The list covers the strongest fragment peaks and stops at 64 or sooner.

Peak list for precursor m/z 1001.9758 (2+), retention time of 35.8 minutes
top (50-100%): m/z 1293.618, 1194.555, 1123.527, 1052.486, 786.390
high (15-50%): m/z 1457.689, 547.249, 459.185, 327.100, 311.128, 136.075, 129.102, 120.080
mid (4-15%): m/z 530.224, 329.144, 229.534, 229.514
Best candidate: QAEFAYVAASQDLEAAYR [0.90]
Modified residues: none
Theoretical neutral mass: 2001.9432 Da
Mass error: -3.1 ppm
Species: Vibrio cholerae
Measured neutral mass: 2001.937 Da
Order not shown by the fragments: Q1-E3, F4-A5, S10-R18
Labelled peaks:
immonium F 120.080
immonium Y 136.075
b3-H2O 311.128
b3 329.144
b4-NH3 459.185
b5-NH3 530.224
b5 547.249
y9 1052.486
y10 1123.527
y11 1194.555
y12 1293.618

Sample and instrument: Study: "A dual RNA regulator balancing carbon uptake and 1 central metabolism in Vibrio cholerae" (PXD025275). The sample was taken from Vibrio cholerae O1 biovar El Tor str. N16961. Recorded for this sample: material: cell lysate immunoprecipitate; genotype: wild type with SPA-tagged vcdP over-expression plasmid; treatment: anti-FLAG pull-down; medium: LB; time: mid-log phase. Proteins were cut into peptides with trypsin. The fragmentation method was HCD, and the measurements were made on Q Exactive Plus.